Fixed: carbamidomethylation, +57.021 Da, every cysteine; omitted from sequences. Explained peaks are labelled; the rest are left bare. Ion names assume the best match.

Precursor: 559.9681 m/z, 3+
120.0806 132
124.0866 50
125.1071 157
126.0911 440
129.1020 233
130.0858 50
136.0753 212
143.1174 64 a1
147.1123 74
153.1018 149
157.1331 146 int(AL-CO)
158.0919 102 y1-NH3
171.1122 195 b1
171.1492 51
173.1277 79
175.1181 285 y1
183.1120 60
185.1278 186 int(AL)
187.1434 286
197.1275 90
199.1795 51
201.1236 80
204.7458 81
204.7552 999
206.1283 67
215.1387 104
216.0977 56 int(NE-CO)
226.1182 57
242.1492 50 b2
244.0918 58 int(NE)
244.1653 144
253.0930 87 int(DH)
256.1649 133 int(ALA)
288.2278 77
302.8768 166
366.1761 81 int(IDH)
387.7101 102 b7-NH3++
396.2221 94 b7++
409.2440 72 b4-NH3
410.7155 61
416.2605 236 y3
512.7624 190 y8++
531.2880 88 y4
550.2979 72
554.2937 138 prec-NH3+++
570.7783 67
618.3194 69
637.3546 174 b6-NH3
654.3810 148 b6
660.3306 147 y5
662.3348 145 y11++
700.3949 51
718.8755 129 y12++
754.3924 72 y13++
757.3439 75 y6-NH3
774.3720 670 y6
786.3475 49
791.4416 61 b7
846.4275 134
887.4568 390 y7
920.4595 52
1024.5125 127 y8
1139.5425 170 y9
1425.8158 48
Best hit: [Acetyl]-KALAIDHLNEDQLR (0.90)
Formula: C72H120N22O24; Calculated monoisotopic mass: 1676.8846 Da; Mass error: -1.3 ppm; Explained intensity: 51%; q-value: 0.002; Protein's organism: Mus musculus; Measured neutral mass: 1676.882 Da

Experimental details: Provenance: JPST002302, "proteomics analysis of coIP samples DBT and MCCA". The origin of the sample is Mus musculus. Conditions of this sample: treatment: anti-MCCA antibody pull-down. The proteins had been digested by trypsin. Instrument: Q Exactive; fragmentation: HCD.